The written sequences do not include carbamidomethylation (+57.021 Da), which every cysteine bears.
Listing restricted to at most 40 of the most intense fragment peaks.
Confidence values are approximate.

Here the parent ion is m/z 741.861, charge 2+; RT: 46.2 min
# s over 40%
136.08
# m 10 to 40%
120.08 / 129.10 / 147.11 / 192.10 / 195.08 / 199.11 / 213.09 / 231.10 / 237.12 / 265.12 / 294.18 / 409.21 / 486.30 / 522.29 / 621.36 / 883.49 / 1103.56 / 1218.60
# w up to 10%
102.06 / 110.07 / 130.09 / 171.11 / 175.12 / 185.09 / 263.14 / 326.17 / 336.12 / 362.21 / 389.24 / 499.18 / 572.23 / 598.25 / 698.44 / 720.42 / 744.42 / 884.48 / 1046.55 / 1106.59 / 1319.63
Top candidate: YTDGYYVVIDFK - near certain, 99%
PTMs: none
Molecular formula: C72H99N13O21
Calculated monoisotopic mass: 1481.7078 Da
Explained intensity: 63%
Species: Pseudoramibacter alactolyticus
Neutral mass: 1481.707 Da
Stretches of unproven order: none
Fragment assignments:
- 120.08: imm. F
- 129.10: y1-H2O
- 130.09: y1-NH3
- 136.08: imm. Y
- 147.11: y1
- 237.12: a2
- 263.14: int. YV
- 265.12: b2
- 294.18: y2
- 336.12: int. DGY
- 362.21: int. YVV
- 409.21: y3
- 499.18: int. DGYY
- 522.29: y4
- 621.36: y5
- 720.42: y6
- 883.49: y7
- 1046.55: y8
- 1103.56: y9
- 1218.60: y10
- 1319.63: y11

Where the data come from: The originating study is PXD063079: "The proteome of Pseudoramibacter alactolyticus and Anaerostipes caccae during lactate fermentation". The study covers Anaerostipes caccae and Pseudoramibacter alactolyticus. Conditions of this sample: material: cells; time: mid-exponential phase. Enzyme: trypsin. Fragmentation: HCD; instrument: Q Exactive.